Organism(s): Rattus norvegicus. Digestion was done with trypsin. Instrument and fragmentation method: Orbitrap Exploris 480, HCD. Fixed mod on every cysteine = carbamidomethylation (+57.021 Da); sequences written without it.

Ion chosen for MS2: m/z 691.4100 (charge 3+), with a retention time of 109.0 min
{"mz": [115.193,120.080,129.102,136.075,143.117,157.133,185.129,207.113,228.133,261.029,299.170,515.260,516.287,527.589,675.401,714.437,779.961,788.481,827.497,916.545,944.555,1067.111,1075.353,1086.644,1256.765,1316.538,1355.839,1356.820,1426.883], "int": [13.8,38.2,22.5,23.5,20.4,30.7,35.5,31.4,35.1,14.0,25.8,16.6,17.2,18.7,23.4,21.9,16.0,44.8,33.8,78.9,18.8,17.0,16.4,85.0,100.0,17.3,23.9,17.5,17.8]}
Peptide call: LASFGGLAVGLGLGALAEVTKK - high, 90%
Elemental formula: C95H162N24O27
Mass error: +1.9 ppm
Cleavages seen: 9 of 21
Matched peaks: 120.080 imm F, 129.102 y1-H2O+, 157.133 a2+, 185.129 b2+, 228.133 int GGL, 299.170 int GGLA, 515.260 b6-H2O+, 675.401 y6+, 788.481 y7+, 827.497 y18++, 916.545 y9+, 944.555 y20++, 1086.644 y11+, 1256.765 y13+, 1355.839 y14+, 1426.883 y15+